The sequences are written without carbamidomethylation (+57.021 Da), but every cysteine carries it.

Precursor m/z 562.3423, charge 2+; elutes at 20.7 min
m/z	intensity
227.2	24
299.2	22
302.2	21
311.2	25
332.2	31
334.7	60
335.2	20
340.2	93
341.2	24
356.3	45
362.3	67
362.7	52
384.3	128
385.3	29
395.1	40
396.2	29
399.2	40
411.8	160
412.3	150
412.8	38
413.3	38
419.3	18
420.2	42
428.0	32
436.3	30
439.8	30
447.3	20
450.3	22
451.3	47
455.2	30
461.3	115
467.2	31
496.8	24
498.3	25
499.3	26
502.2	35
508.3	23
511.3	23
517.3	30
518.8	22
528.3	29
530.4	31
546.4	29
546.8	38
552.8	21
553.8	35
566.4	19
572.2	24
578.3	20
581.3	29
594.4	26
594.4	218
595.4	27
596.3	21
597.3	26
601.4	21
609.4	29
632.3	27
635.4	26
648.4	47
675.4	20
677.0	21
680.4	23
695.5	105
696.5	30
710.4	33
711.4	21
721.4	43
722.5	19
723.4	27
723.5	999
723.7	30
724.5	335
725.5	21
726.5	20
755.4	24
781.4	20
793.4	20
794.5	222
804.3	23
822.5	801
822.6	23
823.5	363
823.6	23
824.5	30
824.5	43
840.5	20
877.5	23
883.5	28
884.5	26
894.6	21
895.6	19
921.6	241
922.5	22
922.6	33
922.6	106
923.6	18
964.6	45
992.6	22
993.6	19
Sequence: RNIPIEVVAL
Reliability: probable, 95%
Theoretical neutral mass: 1122.6761 Da; Error: -5.4 ppm; Explained intensity: 49%; Bond coverage: 6 of 9; Taxon: Saccharomyces cerevisiae; Cleavage: one end was not made by the enzyme; Residues whose order the peaks leave open: R1-I3, P4-I5
Fragment annotation:
- 723.5: b6
- 822.5: b7
- 921.6: b8
- 794.5: a7
- 594.4: b5
- 411.8: b7^2+
- 384.3: b3
- 461.3: b8^2+
- 695.5: a6
- 356.3: a3
- 530.4: y5
- 385.3: b3 13C
- 595.4: b5 13C
- 922.5: b8 13C
- 992.6: b9
- 302.2: y3

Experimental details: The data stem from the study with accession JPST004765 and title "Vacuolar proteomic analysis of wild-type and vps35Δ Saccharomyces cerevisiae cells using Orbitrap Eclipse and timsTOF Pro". Sample source (organism): Saccharomyces cerevisiae. Label-free proteomics of vacuoles isolated from wild-type and vps35Δ (retromer-deficient) Saccharomyces cerevisiae BY4741 cells harvested at stationary phase. The aim is to identify retromer cargoes that accumulate on vacuoles when retromer fails and that promote vacuolar membrane curvature linked to lipid droplet degradation. The sample: strain: BY4741; material: isolated vacuoles; genotype: vps35 deletion; time: stationary phase. Digested with trypsin. Expect fragment mass errors of up to 0.5 m/z.